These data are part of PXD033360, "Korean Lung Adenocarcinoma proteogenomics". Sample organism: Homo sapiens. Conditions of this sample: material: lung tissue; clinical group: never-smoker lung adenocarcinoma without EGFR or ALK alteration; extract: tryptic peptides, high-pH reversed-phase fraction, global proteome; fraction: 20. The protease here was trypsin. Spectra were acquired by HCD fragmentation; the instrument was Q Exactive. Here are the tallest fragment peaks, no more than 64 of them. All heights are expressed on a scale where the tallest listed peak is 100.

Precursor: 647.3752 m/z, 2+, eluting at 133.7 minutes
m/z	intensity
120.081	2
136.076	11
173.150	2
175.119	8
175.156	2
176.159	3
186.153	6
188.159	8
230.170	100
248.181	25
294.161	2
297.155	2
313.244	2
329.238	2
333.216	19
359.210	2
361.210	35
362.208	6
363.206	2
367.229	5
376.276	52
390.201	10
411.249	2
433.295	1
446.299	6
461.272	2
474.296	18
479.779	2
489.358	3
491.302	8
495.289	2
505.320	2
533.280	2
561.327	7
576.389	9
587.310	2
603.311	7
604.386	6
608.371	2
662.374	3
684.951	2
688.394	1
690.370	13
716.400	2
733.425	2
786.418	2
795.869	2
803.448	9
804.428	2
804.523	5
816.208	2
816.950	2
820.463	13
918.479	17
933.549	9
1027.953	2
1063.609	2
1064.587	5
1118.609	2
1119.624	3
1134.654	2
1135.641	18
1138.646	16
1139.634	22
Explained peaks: tag ion (230.170), a1 (333.216), b1 (361.210), y1 (376.276), a2 (446.299), b2 (474.296), y2 (491.302), b3 (561.327), y3 (604.386), a4 (662.374), b4 (690.370), y4-17 (716.400), y4 (733.425), b5 (803.448), y5 (820.463), b6 (918.479), y6 (933.549)
Suggested sequence: (tmt)-MISEIDK(tmt) (0.99)
PTMs: a TMT 6/10/11-plex tag on the N-terminus and a TMT 6/10/11-plex tag on K7
Calculated mass: 1292.7416 Da
Bonds covered: 6 of 6
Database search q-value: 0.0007
Observed mass: 1292.736 Da